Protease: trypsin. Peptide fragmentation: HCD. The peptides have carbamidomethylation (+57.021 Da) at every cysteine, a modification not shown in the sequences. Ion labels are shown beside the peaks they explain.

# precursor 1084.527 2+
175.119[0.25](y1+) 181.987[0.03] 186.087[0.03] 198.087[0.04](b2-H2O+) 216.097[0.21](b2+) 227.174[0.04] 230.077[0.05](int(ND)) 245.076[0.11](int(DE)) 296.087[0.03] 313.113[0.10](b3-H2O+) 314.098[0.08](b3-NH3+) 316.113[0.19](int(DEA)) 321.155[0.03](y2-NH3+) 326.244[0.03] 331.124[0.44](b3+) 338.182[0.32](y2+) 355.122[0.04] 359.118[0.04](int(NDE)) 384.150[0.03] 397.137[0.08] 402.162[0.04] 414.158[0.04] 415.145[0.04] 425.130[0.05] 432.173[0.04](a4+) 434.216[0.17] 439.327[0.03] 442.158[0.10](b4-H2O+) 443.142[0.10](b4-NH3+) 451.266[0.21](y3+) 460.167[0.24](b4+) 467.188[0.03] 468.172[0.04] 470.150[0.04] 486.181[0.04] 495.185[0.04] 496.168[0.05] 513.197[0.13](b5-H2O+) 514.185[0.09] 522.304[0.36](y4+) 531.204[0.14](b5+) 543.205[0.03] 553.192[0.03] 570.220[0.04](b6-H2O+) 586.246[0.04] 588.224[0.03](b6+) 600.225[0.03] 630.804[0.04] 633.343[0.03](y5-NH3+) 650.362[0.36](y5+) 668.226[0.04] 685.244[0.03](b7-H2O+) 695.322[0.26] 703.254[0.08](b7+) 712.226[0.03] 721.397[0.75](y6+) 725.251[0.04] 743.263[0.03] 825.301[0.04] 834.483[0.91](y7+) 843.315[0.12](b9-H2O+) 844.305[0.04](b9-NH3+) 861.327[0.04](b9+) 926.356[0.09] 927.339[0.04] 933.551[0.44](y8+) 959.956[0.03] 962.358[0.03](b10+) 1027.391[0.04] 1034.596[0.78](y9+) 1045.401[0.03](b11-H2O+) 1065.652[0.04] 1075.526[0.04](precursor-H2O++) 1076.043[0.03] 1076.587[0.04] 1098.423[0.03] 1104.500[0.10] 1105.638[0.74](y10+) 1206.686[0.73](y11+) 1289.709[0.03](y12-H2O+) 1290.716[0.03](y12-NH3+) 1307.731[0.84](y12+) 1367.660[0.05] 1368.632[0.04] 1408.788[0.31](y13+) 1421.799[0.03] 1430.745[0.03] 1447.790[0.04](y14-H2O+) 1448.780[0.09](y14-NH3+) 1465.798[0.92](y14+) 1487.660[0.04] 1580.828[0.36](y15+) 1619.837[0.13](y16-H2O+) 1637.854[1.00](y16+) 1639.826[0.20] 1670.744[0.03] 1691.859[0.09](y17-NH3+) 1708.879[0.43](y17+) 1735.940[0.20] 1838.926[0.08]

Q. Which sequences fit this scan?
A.
1) TNDEAGDGTTTATVLAQAIYR, probability 0.99

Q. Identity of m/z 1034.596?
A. m/z 1034.596 is assigned as y9+, that is, the last 9 residues (TVLAQAIYR), charge 1+.

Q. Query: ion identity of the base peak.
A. m/z 1637.854: y16+, the last 16 residues (GDGTTTATVLAQAIYR), charge 1+.

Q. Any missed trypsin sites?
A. Zero missed sites.